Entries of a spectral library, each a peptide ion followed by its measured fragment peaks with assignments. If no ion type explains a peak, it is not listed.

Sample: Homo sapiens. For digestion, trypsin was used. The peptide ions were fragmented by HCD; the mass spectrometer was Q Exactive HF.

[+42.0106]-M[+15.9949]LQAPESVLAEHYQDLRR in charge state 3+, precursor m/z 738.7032
175.12 13 y1
227.10 3 internal-PE
239.14 7 b2-CH4SO
242.15 2 internal-LQ
275.14 10 a2
285.13 23 b2-H2O
296.12 3 internal-PES-H2O
303.14 5 b2
314.13 4 internal-PES
367.20 8 b3-CH4SO
413.19 5 b3-H2O
431.20 14 b3
444.30 11 y3
494.26 3 y7++
502.23 4 b4
594.30 3 y9++
650.84 4 y10++
735.38 2 y12-NH3++
743.89 13 y12++
799.90 3 y13-NH3++
808.41 7 y13++
833.42 2 y6-NH3
847.93 7 y14-H2O++
848.43 13 y14-NH3++
856.94 100 y14++
883.45 5 y15-H2O++
883.95 8 y15-NH3++
892.46 67 y15++
947.48 11 y16-H2O++
947.98 31 y16-NH3++
956.49 37 y16++
970.49 3 y7-NH3
987.51 4 y7
1013.03 12 y17++
1099.53 3 y8-NH3
1116.55 2 y8
1170.57 3 y9-NH3
1283.65 2 y10-NH3
Chance of being right: 0.90

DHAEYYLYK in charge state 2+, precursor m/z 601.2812
110.07 39 imm H
129.10 84 y1-H2O
130.09 40 y1-NH3
136.08 92 imm Y
147.11 62 y1
225.10 30 a2
235.08 12 b2-H2O
253.09 100 b2
306.12 8 b3-H2O
310.18 45 y2
324.13 23 b3
364.15 19 internal-AEY
423.26 12 y3
453.17 23 b4
527.21 11 internal-AEYY
543.77 8 y8++
616.24 35 b5
749.39 8 y5
751.30 9 a6
761.29 8 b6-H2O
779.30 35 b6
878.43 9 y6
892.38 11 b7
949.47 23 y7
Chance of being right: 0.99